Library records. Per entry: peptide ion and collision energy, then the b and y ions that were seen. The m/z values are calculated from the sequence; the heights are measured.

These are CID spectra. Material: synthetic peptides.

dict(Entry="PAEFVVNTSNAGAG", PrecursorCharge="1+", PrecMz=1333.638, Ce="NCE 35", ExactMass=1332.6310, mass=np.array([389.18,445.21,476.21,544.28,577.26,643.34,691.30,757.39,790.37,858.44,889.44,945.47,1036.51,1059.51,1130.55,1165.55,1187.57,1236.59,1258.61]), RelativeIntensity=np.array([1,4,1,10,1,21,11,12,10,12,3,7,3,18,100,3,11,1,52]), ion=["y5","b4","y6","b5","y7","b6","y8","b7","y9","b8","y10","b9","y11","b10","b11","y12","b12","y13","b13"])

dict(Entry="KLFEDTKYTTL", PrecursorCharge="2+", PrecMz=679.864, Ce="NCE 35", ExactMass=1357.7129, mass=np.array([233.15,242.19,313.18,317.17,334.20,389.25,421.22,497.26,513.27,518.30,563.79,614.32,625.36,633.32,726.40,734.37,841.43,862.47,970.47,1025.53,1117.54,1126.58,1230.63]), RelativeIntensity=np.array([22,20,25,5,9,16,55,22,12,45,43,100,16,60,60,24,21,45,16,34,73,36,33]), ion=["y2","b2","y5²⁺","b5²⁺","y3","b3","y7²⁺","y4","b8²⁺","b4","b9²⁺","b10²⁺","y5","b5","y6","b6","y7","b7","y8","b8","y9","b9","y10"])

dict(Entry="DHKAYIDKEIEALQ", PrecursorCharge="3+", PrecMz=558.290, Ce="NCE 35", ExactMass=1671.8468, mass=np.array([191.10,253.09,260.16,308.15,331.20,364.69,381.19,422.20,452.23,460.24,473.25,486.25,529.79,550.77,573.32,607.31,611.32,615.29,671.84,702.37,707.35,710.89,728.37,763.90,779.42,830.46,843.40,945.49,971.49,1058.57,1100.54,1213.62]), RelativeIntensity=np.array([1,2,2,1,1,2,1,3,1,2,1,5,16,2,1,23,1,3,25,2,53,1,5,100,1,1,2,1,1,1,1,1]), ion=["b3²⁺","b2","y2","b5²⁺","y3","b6²⁺","b3","b7²⁺","b4","y4","y8²⁺","b8²⁺","y9²⁺","b9²⁺","y5","b10²⁺","y10²⁺","b5","b11²⁺","y6","b12²⁺","y12²⁺","b6","b13²⁺","y13²⁺","y7","b7","y8","b8","y9","b9","b10"])

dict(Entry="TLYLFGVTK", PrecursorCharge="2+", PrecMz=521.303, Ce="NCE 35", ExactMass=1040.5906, mass=np.array([147.11,215.14,248.16,276.16,332.71,347.23,378.20,404.25,414.24,470.78,491.29,551.32,638.35,664.40,695.38,794.44,827.47,895.49,940.55]), RelativeIntensity=np.array([1,23,2,1,1,1,10,6,7,1,6,15,2,19,1,2,100,1,1]), ion=["y1","b2","y2","y5²⁺","y6²⁺","y3","b3","y4","y7²⁺","y8²⁺","b4","y5","b5","y6","b6","b7","y7","b8","y8"])

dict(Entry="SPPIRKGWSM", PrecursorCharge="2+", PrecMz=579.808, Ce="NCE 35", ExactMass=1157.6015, mass=np.array([185.09,237.09,276.17,282.14,340.22,368.73,395.23,423.17,439.24,461.77,480.19,487.77,505.28,536.29,551.33,608.29,679.42,736.45,764.39,877.47,922.53,974.52,1009.56,1071.58]), RelativeIntensity=np.array([10,6,2,5,2,1,4,3,4,27,4,93,51,72,14,13,17,9,11,18,9,100,2,1]), ion=["b2","y2","b5²⁺","b3","b6²⁺","b7²⁺","b4","y3","y7²⁺","b8²⁺","y4","y8²⁺","b9²⁺","y9²⁺","b5","y5","b6","b7","y6","y7","b8","y8","b9","y9"])

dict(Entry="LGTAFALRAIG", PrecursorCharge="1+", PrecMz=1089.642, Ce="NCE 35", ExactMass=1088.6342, mass=np.array([416.26,490.27,529.35,561.30,600.38,674.39,747.45,818.49,830.49,901.53,919.54,976.56,1014.61]), RelativeIntensity=np.array([5,2,5,8,8,7,11,12,100,46,12,5,73]), ion=["y4","b5","y5","b6","y6","b7","y7","y8","b8","b9","y9","y10","b10"])

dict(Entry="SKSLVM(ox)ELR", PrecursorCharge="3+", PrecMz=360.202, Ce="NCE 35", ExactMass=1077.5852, mass=np.array([152.09,175.12,208.63,209.13,216.13,258.16,282.64,288.20,303.17,331.68,332.18,388.72,396.20,416.25,417.25,432.24,452.74,496.28,515.32,564.28,662.35,663.35,776.43,791.40]), RelativeIntensity=np.array([1,12,2,2,13,32,87,20,5,80,80,2,4,45,72,34,2,9,37,100,1,4,1,1]), ion=["b3²⁺","y1","b4²⁺","y3²⁺","b2","b5²⁺","y4²⁺","y2","b3","b6²⁺","y5²⁺","y6²⁺","b7²⁺","b4","y3","y7²⁺","b8²⁺","y8²⁺","b5","y4","b6","y5","y6","b7"])

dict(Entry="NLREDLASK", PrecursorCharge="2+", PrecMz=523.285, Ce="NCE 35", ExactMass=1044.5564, mass=np.array([147.11,228.13,234.14,257.14,267.15,305.18,314.66,371.20,384.24,406.72,418.27,450.23,466.26,513.28,533.29,628.30,662.34,741.39,812.43,818.44,899.46,931.52]), RelativeIntensity=np.array([1,1,27,1,1,10,1,2,6,3,80,7,9,18,6,100,7,23,69,4,37,1]), ion=["y1","b2","y2","b4²⁺","y5²⁺","y3","b5²⁺","b6²⁺","b3","b7²⁺","y4","b8²⁺","y8²⁺","b4","y5","b5","y6","b6","b7","y7","b8","y8"])

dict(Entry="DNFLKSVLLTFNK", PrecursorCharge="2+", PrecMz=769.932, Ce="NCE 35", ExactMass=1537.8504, mass=np.array([230.08,261.16,353.18,368.22,377.15,402.72,408.22,417.76,459.26,461.27,490.23,509.27,525.32,566.32,581.86,618.32,622.36,655.40,705.36,712.42,735.44,804.43,834.51,917.51,921.54,1030.59,1049.64,1131.64,1162.72,1278.71,1309.79,1392.75]), RelativeIntensity=np.array([15,9,2,3,37,3,17,1,8,2,16,37,10,8,12,10,35,57,26,100,39,15,18,23,94,26,77,14,23,16,38,24]), ion=["b2","y2","b6²⁺","y6²⁺","b3","b7²⁺","y3","y7²⁺","b8²⁺","y8²⁺","b4","y4","y9²⁺","b10²⁺","y10²⁺","b5","y5","y11²⁺","b6","y12²⁺","y6","b7","y7","b8","y8","b9","y9","b10","y10","b11","y11","b12"])

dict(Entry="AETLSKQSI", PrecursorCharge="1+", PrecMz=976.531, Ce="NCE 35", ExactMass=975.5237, mass=np.array([302.13,347.19,415.22,475.29,502.25,562.32,630.35,675.40,758.40,776.45,845.44,905.49]), RelativeIntensity=np.array([3,1,7,11,17,20,17,8,100,25,59,1]), ion=["b3","y3","b4","y4","b5","y5","b6","y6","b7","y7","b8","y8"])